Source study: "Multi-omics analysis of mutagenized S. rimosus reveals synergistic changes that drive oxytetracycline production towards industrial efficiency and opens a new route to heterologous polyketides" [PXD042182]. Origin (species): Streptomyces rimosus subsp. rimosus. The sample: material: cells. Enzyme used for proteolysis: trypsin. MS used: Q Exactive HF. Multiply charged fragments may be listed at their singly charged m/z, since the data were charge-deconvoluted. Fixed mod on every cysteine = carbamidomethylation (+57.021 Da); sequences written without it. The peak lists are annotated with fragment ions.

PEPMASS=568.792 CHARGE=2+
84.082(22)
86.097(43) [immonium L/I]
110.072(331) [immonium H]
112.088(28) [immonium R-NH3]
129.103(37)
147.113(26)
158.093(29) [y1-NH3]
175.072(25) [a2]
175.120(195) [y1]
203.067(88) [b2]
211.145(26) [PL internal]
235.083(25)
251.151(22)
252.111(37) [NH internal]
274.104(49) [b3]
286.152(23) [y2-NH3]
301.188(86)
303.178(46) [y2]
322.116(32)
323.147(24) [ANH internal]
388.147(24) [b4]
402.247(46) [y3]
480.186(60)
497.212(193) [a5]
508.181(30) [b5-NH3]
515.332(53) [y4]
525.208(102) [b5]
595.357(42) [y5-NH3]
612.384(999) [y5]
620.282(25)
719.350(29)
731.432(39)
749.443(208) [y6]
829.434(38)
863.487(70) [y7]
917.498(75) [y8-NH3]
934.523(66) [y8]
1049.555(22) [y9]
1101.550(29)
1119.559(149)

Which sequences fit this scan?
SDANHPLVQR
Probability correct: 99%

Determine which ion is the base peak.
The identity of the m/z 612.384 peak is y5: the last 5 residues (PLVQR), charge 1+.

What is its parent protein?
Succinate--CoA ligase [ADP-forming] subunit beta (sucC, A0ABY3Z1Y8), residues 365 to 374.

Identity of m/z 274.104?
At m/z 274.104 the ion is b3, which denotes the first 3 residues (SDA), charge 1+.